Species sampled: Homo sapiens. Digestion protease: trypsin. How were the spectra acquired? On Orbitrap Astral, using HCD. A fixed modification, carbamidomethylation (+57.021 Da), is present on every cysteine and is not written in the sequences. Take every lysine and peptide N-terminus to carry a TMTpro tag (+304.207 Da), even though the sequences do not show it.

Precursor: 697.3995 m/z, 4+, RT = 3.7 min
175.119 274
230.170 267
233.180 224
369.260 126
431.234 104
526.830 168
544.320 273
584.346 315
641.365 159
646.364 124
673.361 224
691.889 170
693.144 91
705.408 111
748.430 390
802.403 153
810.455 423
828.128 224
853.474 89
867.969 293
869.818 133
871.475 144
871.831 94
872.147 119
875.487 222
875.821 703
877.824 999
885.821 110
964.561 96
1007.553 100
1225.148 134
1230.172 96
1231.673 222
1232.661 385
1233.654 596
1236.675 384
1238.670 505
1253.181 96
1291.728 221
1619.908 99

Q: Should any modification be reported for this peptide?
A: No.

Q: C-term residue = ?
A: It is arginine (R).

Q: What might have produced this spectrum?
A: KLSDDNTIGKEEIQQR (0.99)

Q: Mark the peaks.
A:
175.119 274 y1
230.170 267 none
233.180 224 none
369.260 126 b1 2+
431.234 104 y3
526.830 168 b4 2+
544.320 273 y4
584.346 315 b5 2+
641.365 159 b6 2+
646.364 124 y8 2+
673.361 224 y5
691.889 170 b7 2+
693.144 91 precursor-NH3 4+
705.408 111 b11 3+
748.430 390 b8 2+
802.403 153 y6
810.455 423 y11 2+
828.128 224 none
853.474 89 none
867.969 293 y12 2+
869.818 133 none
871.475 144 none
871.831 94 none
872.147 119 none
875.487 222 none
875.821 703 none
877.824 999 none
885.821 110 none
964.561 96 none
1007.553 100 none
1225.148 134 none
1230.172 96 none
1231.673 222 none
1232.661 385 none
1233.654 596 none
1236.675 384 none
1238.670 505 none
1253.181 96 none
1291.728 221 y8
1619.908 99 y11

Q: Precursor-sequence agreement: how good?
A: The calculated m/z comes out at 697.4012, for an error of -2.4 ppm.

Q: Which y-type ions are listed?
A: y1, y3, y4, y5, y6, y8, y11 and y12.

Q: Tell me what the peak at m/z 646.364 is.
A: m/z 646.364 = y8 2+; the last 8 residues (GKEEIQQR), charge 2+.

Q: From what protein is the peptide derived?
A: Spectrin alpha chain, non-erythrocytic 1 (SPTAN1, Q13813), residues 1829 to 1844.